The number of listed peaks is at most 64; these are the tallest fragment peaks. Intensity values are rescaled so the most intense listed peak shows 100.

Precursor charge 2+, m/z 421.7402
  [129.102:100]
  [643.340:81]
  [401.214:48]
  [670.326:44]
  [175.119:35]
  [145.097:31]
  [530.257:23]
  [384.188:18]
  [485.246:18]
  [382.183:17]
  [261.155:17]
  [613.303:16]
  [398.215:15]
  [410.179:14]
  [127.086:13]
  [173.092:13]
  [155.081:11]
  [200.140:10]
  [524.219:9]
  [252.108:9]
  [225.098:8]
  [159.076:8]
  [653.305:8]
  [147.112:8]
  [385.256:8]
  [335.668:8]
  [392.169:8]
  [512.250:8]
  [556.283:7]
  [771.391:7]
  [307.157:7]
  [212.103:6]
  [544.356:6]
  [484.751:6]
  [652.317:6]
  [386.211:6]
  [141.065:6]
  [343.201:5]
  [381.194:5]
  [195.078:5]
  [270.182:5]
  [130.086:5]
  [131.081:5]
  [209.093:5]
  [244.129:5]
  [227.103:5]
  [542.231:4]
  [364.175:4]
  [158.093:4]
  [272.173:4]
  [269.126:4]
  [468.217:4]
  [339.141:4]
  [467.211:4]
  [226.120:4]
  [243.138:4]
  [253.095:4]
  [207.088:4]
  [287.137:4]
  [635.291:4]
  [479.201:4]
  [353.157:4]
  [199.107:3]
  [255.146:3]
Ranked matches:
- AKLEPER | 60%
Precursor neutral mass: 841.466 Da
Assignments: 643.340 (y5), 401.214 (y3), 175.119 (y1), 530.257 (y4), 384.188 (y3-NH3), 261.155 (b5-H2O(2+)), 200.140 (b2), 512.250 (y4-H2O), 158.093 (y1-NH3), 287.137 (y2-NH3)

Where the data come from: The sample comes from Mus musculus. Enzyme: trypsin. Mass spectrometer Orbitrap Fusion Lumos, fragmentation HCD.